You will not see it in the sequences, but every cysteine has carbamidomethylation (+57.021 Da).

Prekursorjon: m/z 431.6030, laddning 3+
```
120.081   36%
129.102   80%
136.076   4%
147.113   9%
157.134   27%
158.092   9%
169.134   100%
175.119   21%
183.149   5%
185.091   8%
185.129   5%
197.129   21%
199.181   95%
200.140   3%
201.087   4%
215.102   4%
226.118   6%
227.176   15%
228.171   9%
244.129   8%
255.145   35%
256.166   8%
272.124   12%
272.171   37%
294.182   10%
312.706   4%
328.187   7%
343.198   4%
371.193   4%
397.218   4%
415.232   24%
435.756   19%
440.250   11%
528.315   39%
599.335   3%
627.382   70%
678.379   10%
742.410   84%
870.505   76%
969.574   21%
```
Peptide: IIPVKDVLE(me)PR
Match confidence: 0.90
Modified residues: methylation on E9
Chemical formula: C60H105N15O16
Monoisotopic mass: 1291.7864 Da
Precursor error: +0.6 ppm
Share of listed intensity explained: 75%
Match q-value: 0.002
Precursor neutral mass: 1291.787 Da
Stretches of unproven order: none
Labelled peaks: 175.12 (y1); 272.17 (y2); 415.23 (y3); 528.32 (y4); 627.38 (y5); 742.41 (y6); 870.51 (y7); 435.76 (y7++); 969.57 (y8); 227.18 (b2); 158.09 (y1-NH3); 255.15 (y2-NH3); 397.22 (y3-H2O); 199.18 (a2); 169.13 (internal PV-CO); 197.13 (internal PV); 215.10 (internal DV); 228.17 (internal VK); 244.13 (internal KD); 328.19 (internal DVL); 343.20 (internal VKD); 440.25 (internal PVKD)

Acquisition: Taxonomy: Treponema denticola ATCC 35405. SDS-PAGE for 6 min, in-gel trypsin digestion, Orbitrap (Q Exactive) LC-MS/MS, label-free quantification with MaxQuant. Conditions of this sample: strain: ATCC 35405. The proteins had been digested by trypsin. Measurements were performed with Q Exactive as the instrument.